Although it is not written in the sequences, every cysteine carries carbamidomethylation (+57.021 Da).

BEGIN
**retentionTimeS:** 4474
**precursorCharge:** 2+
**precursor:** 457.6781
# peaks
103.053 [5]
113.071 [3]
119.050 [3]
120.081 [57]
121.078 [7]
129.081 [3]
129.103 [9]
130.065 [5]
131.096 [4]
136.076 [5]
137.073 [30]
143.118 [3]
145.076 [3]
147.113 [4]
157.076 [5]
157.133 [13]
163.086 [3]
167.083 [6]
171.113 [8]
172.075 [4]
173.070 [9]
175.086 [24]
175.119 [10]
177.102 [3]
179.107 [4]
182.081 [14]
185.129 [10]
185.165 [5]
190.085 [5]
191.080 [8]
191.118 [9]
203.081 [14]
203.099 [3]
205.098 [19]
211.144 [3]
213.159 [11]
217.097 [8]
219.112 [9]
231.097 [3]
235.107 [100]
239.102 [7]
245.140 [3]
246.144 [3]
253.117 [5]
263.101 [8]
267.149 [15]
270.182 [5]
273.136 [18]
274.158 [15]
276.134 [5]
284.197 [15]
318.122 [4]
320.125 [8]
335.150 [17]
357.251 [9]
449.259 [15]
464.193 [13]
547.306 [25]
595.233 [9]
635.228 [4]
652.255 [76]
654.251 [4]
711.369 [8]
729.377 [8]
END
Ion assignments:
* 120.08 = immonium F
* 175.12 = y1
* 177.10 = int. FG-CO
* 205.10 = int. FG
* 235.11 = a2
* 263.10 = b2
* 318.12 = y2-NH3
* 320.13 = b3
* 335.15 = y2
* 464.19 = y3
* 595.23 = y4
* 635.23 = y5-NH3
* 652.26 = y5
Interpretation: DFGMECR - near certain, 98%
PTMs: only the fixed ones
Calculated monoisotopic mass: 913.3422 Da
Error: -0.6 ppm
Intensity explained: 44%
Precursor neutral mass: 913.342 Da
Residues whose order the peaks leave open: D1-F2

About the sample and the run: The sample was sourced from Physcomitrium patens. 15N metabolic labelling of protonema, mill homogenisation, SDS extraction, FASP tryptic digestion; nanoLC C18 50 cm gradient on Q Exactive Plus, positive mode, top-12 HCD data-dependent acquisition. Protein digestion was performed with trypsin. Dissociation method: HCD.